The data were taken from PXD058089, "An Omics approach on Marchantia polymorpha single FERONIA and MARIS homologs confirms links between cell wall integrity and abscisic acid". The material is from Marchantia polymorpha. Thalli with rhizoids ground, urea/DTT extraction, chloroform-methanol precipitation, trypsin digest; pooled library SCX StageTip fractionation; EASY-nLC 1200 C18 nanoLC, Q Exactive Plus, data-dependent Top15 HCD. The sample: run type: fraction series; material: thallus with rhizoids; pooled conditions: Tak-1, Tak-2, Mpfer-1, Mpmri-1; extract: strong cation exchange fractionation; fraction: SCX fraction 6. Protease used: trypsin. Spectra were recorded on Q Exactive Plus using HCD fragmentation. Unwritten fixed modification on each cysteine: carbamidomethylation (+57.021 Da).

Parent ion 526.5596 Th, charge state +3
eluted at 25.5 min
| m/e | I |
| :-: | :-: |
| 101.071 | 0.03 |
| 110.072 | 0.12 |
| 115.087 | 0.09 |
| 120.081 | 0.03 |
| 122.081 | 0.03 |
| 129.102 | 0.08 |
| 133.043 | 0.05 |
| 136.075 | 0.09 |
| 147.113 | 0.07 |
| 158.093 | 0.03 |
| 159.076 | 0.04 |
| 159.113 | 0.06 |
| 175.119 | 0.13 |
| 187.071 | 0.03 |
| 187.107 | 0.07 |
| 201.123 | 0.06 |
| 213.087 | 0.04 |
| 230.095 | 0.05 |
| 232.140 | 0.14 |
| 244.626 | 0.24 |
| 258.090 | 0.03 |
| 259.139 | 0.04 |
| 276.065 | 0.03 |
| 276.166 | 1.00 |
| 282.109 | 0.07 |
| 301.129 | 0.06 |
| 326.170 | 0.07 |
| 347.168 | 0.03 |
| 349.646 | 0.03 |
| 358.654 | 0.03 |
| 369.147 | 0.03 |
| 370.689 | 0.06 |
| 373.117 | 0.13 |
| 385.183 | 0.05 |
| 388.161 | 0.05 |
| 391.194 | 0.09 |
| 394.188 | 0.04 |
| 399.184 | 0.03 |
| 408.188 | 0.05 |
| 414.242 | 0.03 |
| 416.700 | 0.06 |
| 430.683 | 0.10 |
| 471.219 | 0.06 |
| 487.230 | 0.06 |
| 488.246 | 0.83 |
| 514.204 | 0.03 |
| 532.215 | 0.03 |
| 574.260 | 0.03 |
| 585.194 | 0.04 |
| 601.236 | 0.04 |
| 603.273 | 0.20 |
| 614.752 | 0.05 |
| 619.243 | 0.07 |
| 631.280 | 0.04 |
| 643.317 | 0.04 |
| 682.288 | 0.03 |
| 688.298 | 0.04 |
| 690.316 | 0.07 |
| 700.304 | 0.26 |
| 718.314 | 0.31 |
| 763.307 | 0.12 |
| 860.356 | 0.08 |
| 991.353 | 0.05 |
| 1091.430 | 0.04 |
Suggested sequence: VSYHSGSPCDPDTR
Est. probability: 99%
PTMs: only the fixed ones
Explained intensity: 76%
Bonds covered: 12 of 13
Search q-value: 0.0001
Annotated peaks: 276.166: y2, 488.246: y4, 718.314: b7, 700.304: b7-H2O, 244.626: y4²⁺, 603.273: y5, 373.117: int PCD, 175.119: y1, 763.307: y6, 110.072: H immonium, 430.683: y7²⁺, 391.194: y3, 136.075: Y immonium, 860.356: y7, 187.107: b2, 690.316: a7, 301.129: int YH, 487.230: b4, 159.113: a2, 471.219: y4-NH3, 230.095: int PC-CO, 388.161: int SYH, 614.752: y11²⁺, 408.188: b8²⁺, 133.043: C(cam) immonium, 585.194: int PCDPD, 213.087: int DP, 631.280: b6, 259.139: y2-NH3, 258.090: int PC, 276.065: int CD, 399.184: b8-H2O²⁺, 574.260: b5, 158.093: y1-NH3